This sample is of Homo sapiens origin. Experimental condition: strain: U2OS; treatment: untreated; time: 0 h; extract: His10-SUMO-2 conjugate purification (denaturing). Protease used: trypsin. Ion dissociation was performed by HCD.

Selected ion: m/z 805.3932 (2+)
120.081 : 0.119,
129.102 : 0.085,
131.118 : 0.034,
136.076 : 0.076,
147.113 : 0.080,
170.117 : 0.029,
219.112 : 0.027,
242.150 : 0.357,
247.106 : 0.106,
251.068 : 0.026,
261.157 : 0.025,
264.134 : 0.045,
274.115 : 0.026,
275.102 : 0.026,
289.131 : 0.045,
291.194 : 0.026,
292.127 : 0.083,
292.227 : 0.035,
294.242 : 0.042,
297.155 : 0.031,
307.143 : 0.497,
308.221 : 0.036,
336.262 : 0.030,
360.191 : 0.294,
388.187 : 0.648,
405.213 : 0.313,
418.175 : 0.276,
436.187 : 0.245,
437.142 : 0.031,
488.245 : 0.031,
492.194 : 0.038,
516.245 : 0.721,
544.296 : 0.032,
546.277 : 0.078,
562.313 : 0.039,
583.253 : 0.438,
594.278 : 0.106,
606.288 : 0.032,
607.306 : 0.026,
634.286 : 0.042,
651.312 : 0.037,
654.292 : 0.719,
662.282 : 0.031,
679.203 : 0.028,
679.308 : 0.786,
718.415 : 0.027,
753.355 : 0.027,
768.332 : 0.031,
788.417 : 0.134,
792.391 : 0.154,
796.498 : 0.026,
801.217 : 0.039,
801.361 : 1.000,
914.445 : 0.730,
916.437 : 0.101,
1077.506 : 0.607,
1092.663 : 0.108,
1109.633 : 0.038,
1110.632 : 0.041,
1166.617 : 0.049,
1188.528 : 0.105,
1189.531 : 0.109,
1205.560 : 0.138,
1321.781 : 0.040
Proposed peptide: QYIQYLFAFEC[Carbamidomethyl]K (confident)
PTMs: carbamidomethylation on C11; Formula: C77H108N16O20S; Theoretical neutral mass: 1608.7647 Da; Error: +4.5 ppm; Matched intensity: 83%; Protein match: AT-rich interactive domain-containing protein 1B (ARID1B, Q8NFD5); Location: 1214-1225; Species: Homo sapiens; Order not shown by the fragments: Q1-Y2
Interpreted peaks:
120.081,imm(F)
129.102,y1-H2O
136.076,imm(Y)
147.113,y1
219.112,int FA
242.150,int IQ
264.134,a2
274.115,b2-H2O
275.102,b2-NH3
289.131,y2-H2O
292.127,b2
307.143,y2
388.187,b3-NH3
405.213,b3
418.175,y3-H2O
436.187,y3
516.245,b4-NH3
583.253,y4
594.278,y9-H2O^2+
651.312,y10-NH3^2+
654.292,y5
679.308,b5-NH3
792.391,b6-NH3
801.361,y6
914.445,y7
1077.506,y8
1188.528,y9-NH3
1189.531,y9-NH3 M+1
1205.560,y9